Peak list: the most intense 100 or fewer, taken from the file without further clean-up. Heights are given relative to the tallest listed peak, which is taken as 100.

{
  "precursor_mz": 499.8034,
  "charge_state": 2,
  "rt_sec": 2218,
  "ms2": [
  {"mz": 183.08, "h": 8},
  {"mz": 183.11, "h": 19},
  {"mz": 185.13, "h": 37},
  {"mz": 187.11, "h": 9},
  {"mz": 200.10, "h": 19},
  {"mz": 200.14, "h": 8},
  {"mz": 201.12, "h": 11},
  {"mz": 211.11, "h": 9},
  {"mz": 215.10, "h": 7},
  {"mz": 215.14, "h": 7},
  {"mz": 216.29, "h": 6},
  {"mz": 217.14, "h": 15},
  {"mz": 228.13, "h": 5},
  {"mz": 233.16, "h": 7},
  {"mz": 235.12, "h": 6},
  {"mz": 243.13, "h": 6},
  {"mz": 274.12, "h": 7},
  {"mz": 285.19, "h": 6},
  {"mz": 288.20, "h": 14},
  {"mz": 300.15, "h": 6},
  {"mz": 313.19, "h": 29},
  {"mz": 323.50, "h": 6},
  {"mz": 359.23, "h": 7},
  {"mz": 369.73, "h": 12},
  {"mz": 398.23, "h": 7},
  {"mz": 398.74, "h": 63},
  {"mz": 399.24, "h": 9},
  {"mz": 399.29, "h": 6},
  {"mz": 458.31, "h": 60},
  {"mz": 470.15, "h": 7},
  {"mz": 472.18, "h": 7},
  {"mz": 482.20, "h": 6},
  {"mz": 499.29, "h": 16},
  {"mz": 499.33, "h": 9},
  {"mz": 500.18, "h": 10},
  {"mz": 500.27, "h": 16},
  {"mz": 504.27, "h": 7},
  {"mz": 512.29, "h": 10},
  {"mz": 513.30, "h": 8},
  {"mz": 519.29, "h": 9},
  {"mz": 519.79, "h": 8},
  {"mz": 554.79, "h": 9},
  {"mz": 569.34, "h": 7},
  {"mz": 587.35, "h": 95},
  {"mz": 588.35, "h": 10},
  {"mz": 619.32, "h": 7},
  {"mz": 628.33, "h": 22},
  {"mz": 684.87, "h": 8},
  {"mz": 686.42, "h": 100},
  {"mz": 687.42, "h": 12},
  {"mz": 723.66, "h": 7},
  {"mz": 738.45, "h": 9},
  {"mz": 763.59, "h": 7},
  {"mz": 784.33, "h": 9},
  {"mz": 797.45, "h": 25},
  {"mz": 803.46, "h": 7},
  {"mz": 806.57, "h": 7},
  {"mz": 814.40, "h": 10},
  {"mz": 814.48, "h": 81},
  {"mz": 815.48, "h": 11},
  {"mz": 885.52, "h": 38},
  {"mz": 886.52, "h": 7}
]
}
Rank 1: LAQVEGLLR
Reliability: very high
Other possibilities: none found
Chemical formula: C44H79N13O13 | Calculated monoisotopic mass: 997.5920 Da | Error: +0.2 ppm | Intensity explained: 63% | Bond coverage: 6 of 8 | Protein's organism: Chaetomium thermophilum | Observed mass: 997.592 Da
Assignments: y2 (288.20) | y4 (458.31) | y5 (587.35) | y6 (686.42) | y7 (814.48) | y8 (885.52) | b2 (185.13) | b3 (313.19) | y5-18 (569.34) | y7-17 (797.45) | y7-18^2+ (398.74) | a3 (285.19) | AQ internal (200.10) | QV-28 internal (200.14) | QV internal (228.13) | EGL internal (300.15) | y7-18^2+ 13C (399.24) | y5 13C (588.35) | y6 13C (687.42) | y7 13C (815.48) | y8 13C (886.52)

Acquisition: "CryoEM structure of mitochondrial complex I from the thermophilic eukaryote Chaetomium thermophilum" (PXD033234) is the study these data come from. The sample was obtained from Thermochaetoides thermophila. Experimental condition: material: purified mitochondrial complex I. The peptides result from digestion with trypsin. MS instrument: Orbitrap Fusion Lumos | fragmentation: HCD.